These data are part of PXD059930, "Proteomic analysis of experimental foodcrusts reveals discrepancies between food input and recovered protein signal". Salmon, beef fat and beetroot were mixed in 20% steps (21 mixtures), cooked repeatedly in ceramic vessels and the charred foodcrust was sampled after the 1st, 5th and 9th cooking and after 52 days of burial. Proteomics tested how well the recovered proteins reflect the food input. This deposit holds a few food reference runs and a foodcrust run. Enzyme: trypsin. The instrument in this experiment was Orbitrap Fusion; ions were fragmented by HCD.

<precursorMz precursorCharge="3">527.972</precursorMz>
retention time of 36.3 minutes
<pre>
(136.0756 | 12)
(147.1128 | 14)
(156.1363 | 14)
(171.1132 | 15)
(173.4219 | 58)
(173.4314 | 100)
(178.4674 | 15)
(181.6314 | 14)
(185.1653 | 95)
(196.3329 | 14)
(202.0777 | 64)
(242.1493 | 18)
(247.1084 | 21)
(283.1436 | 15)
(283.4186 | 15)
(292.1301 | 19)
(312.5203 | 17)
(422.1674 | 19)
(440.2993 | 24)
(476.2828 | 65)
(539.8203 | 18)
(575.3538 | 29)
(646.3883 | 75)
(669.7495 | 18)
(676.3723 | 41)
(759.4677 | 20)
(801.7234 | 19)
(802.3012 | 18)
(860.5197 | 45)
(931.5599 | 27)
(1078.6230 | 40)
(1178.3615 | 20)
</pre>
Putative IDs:
#1 VIQYFATIAVSGGKK (prob. 0.99)
Molecular formula: C74H120N18O20
Theoretical neutral mass: 1580.8926 Da
Explained intensity: 53%
Bond coverage: 8 of 14
Observed mass: 1580.894 Da
Peaks accounted for:
Imm-Y: 136.0756
y_1: 147.1128
AV internal: 171.1132
a_2: 185.1653
IQ internal: 242.1493
QY internal: 292.1301
y_5: 476.2828
y_11++: 539.8203
y_6: 575.3538
y_7: 646.3883
y_13-H2O++: 676.3723
y_8: 759.4677
y_9: 860.5197
y_10: 931.5599
y_11: 1078.6230